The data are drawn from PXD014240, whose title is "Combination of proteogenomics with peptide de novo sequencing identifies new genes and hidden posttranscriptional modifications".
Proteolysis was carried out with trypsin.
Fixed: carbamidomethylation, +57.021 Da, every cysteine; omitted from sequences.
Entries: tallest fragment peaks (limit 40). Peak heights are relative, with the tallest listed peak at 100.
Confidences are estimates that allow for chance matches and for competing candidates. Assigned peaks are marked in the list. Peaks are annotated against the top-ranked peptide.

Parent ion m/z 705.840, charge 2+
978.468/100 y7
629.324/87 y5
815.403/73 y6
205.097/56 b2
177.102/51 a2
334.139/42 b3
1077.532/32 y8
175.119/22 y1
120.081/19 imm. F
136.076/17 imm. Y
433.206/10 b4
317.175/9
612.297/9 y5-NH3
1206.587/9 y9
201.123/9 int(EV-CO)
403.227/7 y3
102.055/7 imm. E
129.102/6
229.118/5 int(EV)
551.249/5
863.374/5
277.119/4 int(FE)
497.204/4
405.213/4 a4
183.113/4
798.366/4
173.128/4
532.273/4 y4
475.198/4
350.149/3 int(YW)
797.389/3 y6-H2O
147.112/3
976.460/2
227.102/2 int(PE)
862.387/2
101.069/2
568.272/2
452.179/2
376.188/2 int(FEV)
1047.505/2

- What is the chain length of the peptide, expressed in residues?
  11 residues long.

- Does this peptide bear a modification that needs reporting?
  The answer is no.

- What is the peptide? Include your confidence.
  GFEVYWPELDR [99%]

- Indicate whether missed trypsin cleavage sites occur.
  No missed sites.

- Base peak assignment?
  The peak at m/z 978.468 comes from y7, that is, the last 7 residues (YWPELDR), charge 1+.

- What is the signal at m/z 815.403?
  The signal at m/z 815.403 is annotated y6: the last 6 residues (WPELDR), charge 1+.